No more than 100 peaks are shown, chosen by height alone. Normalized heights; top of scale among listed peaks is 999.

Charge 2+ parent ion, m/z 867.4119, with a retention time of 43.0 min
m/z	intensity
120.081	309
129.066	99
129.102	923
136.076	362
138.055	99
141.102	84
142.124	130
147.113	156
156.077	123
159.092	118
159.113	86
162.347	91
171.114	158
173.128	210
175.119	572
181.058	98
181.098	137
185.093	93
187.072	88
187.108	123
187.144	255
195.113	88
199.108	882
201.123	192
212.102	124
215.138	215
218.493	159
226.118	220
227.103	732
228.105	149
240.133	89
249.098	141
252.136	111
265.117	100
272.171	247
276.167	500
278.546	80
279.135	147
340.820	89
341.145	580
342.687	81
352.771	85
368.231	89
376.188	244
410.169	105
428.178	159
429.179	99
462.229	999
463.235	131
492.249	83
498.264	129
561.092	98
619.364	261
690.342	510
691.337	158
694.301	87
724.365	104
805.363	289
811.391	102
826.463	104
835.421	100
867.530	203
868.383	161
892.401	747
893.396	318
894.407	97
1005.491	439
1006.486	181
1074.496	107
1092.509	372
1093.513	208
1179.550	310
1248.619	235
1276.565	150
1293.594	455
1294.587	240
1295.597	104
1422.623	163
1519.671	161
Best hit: ITPENSSLSDLDGETR
Confidence: high
Also possible: none found
Calculated monoisotopic mass: 1732.8115 Da
Precursor error: -1.3 ppm
Matched intensity: 44%
Cleavages seen: 12 of 15
Precursor neutral mass: 1732.809 Da
Labelled peaks: y1 at 175.119; y2 at 276.167; y4 at 462.229; y6 at 690.342; y7 at 805.363; y8 at 892.401; y9 at 1005.491; y10 at 1092.509; y11 at 1179.550; y12 at 1293.594; y13 at 1422.623; y14 at 1519.671; b2 at 215.138; y10-H2O at 1074.496; y12-NH3 at 1276.565; a2 at 187.144; internal PEN at 341.145; internal PENS at 428.178; internal PENS M+1 at 429.179; y4 M+1 at 463.235; y10 M+1 at 1093.513; y12 M+1 at 1294.587; y12 M+2 at 1295.597

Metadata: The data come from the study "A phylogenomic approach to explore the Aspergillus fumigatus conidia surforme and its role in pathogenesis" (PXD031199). Recorded for this sample: material: conidial surface peptides (trypsin shaving); medium: potato dextrose agar. For digestion, trypsin was used. Mass spectrometer used: Q Exactive HF.